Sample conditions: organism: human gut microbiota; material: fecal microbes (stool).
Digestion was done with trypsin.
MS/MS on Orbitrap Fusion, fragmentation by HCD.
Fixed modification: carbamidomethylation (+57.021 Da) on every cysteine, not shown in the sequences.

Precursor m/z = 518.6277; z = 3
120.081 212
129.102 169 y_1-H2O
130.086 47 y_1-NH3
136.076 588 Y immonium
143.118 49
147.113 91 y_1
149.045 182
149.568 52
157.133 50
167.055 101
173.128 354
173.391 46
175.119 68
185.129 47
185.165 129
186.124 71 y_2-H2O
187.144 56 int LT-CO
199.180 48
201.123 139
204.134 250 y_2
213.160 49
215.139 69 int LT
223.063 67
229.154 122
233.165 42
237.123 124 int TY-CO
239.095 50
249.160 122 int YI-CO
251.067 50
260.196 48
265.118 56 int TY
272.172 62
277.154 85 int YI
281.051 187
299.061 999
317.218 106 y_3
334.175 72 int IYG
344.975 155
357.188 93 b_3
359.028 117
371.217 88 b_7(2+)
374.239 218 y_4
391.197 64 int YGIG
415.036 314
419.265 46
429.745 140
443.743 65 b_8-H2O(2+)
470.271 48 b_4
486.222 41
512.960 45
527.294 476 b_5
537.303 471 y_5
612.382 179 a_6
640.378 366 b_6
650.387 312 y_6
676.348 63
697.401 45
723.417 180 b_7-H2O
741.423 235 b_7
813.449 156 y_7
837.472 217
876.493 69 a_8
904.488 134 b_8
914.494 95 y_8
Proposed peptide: RAEIGLTYIYGIGK
Chance of being right: 99%
PTMs: none
Molecular formula: C72H116N18O20
Theoretical neutral mass: 1552.8613 Da
Mass error: -0.0 ppm
Observed mass: 1552.861 Da
Residues the ladder does not order: R1-E3